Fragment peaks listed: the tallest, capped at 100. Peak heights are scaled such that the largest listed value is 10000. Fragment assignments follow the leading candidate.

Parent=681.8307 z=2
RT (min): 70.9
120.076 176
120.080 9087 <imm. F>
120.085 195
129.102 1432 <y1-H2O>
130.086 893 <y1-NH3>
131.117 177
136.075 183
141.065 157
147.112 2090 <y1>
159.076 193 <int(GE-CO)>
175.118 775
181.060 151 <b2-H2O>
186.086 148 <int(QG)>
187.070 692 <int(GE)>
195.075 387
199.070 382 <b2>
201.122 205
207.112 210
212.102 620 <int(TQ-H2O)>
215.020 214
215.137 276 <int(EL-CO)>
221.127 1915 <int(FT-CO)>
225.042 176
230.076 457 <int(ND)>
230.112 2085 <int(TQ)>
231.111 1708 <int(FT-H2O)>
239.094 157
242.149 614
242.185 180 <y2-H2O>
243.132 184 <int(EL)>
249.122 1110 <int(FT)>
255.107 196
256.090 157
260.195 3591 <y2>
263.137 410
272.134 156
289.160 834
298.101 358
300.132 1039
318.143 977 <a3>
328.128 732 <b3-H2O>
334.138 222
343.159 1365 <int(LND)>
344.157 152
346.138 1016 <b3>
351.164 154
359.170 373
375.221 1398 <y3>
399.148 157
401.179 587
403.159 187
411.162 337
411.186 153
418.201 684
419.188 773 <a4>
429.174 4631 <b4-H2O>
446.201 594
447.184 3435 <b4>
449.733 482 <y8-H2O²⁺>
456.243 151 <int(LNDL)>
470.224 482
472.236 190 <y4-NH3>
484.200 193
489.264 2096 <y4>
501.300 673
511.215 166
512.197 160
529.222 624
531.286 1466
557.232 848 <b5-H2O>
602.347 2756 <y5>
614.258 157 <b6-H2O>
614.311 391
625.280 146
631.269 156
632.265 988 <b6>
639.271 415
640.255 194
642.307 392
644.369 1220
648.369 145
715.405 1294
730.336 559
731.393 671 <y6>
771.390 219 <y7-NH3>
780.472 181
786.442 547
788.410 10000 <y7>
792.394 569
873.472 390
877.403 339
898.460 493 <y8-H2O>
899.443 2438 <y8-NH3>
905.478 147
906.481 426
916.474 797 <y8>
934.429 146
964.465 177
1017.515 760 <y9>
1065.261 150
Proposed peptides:
- (pyro)-QSFTQGELNDLK 0.99
Modifications: cyclisation to pyroglutamate on the N-terminus; Chemical formula: C59H91N15O22; Theoretical neutral mass: 1361.6463 Da; Share of listed intensity explained: 74%; Bonds covered: 10 of 11; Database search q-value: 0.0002; Measured neutral mass: 1361.647 Da

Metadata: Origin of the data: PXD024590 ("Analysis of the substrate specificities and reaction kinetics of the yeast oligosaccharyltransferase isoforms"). Source species: Saccharomyces cerevisiae. Proteins were proteolysed with trypsin. Acquisition details: instrument Q Exactive, fragmentation HCD.